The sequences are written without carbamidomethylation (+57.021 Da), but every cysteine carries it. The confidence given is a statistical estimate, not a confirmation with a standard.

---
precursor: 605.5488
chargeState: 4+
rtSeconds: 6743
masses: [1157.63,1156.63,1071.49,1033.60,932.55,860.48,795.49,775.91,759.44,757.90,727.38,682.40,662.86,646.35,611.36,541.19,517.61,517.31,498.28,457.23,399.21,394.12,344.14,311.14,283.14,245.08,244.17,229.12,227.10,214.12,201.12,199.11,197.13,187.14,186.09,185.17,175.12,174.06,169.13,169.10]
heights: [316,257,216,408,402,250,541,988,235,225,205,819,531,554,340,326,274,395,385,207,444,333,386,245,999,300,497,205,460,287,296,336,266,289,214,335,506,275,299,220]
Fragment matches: 175.12 is y(1) +R, 399.21 is y(3) +HS, 498.28 is y(4) +V, 611.36 is y(5) +L, 682.40 is y(6) +A, 795.49 is y(7) +L, 932.55 is y(8) +H, 1033.60 is y(9) +T, 662.86 is y(11)²⁺ +YQ, 727.38 is y(12)²⁺ +E, 775.91 is y(13)²⁺ +P, 517.61 is y(13)³⁺, 311.14 is b(2) +FY, 541.19 is b(4) +DD, 283.14 is a(2), 199.11 is internal PE-CO, 201.12 is internal DL-CO, 227.10 is internal PE, 229.12 is internal DL, 344.14 is internal DDL, 394.12 is internal YDD
Possible peptides:
#1 FYDDLTNPEYQTHLALVHSR (0.99)
Modifications: none | Share of listed intensity explained: 63% | Bonds covered: 13 of 19 | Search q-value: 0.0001 | Measured neutral mass: 2418.166 Da | Residues whose order the peaks leave open: F1-Y2, L5-N7, Y10-Q11, H18-S19

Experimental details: Organisms in this study: Caenorhabditis elegans and Homo sapiens. Digested with trypsin. Run on Q Exactive HF, fragmented with HCD.